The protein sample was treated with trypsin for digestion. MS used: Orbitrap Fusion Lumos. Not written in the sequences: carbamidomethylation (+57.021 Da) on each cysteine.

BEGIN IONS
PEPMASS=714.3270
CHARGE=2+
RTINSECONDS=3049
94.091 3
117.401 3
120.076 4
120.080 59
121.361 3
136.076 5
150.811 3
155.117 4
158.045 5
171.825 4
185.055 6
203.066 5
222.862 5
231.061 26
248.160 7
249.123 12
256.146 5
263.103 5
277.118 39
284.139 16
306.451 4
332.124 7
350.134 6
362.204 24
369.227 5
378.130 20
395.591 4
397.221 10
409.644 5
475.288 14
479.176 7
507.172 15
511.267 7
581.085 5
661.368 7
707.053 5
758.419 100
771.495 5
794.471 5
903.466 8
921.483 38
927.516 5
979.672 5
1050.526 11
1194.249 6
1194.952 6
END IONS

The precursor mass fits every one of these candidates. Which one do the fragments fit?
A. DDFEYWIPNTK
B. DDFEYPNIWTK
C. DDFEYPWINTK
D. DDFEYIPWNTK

Answer: C, DDFEYPWINTK. Matched b and y ions stand at 8 for A, 8 for B, 10 for C and 8 for D.

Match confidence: high
Peak identities: 758.419 y6 | 120.080 imm. F | 277.118 int. FE | 921.483 y7 | 231.061 b2 | 362.204 y3 | 378.130 b3 | 284.139 int. PW | 507.172 b4 | 475.288 y4 | 249.123 int. FE-CO | 1050.526 y8 | 397.221 int. PWI | 903.466 y7-H2O | 248.160 y2 | 479.176 a4 | 661.368 y5 | 511.267 int. PWIN | 350.134 a3 | 263.103 int. DF | 136.076 imm. Y | 203.066 a2 | 256.146 int. PW-CO